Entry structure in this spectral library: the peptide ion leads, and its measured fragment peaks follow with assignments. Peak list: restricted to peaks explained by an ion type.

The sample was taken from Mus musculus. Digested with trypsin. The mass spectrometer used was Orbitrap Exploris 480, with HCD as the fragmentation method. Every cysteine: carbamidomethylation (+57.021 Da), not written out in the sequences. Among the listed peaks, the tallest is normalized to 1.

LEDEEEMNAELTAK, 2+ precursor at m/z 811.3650
> 102.055/0.18 [E immonium]
> 129.102/0.15 [y1-H2O]
> 130.087/0.10 [y1-NH3]
> 147.112/0.22 [y1]
> 215.139/1.00 [a2]
> 217.082/0.15 [internal-ED-CO]
> 218.150/0.21 [y2]
> 227.066/0.08 [internal-ED-H2O]
> 241.082/0.10 [internal-EE-H2O]
> 243.133/0.60 [b2]
> 245.076/0.45 [internal-ED]
> 259.093/0.18 [internal-EE]
> 319.197/0.39 [y3]
> 356.109/0.15 [internal-EDE-H2O]
> 358.161/0.53 [b3]
> 374.120/0.29 [internal-EDE]
> 432.282/0.45 [y4]
> 446.167/0.08 [internal-EMNA]
> 487.202/0.11 [b4]
> 503.160/0.22 [internal-EDEE]
> 543.314/0.09 [y5-H2O]
> 561.324/0.20 [y5]
> 632.361/0.28 [y6]
> 746.406/0.46 [y7]
> 877.444/0.45 [y8]
> 1006.488/0.51 [y9]
> 1135.528/0.39 [y10]
> 1264.577/0.18 [y11]
> 1379.598/0.40 [y12]
Conf.: high, 99%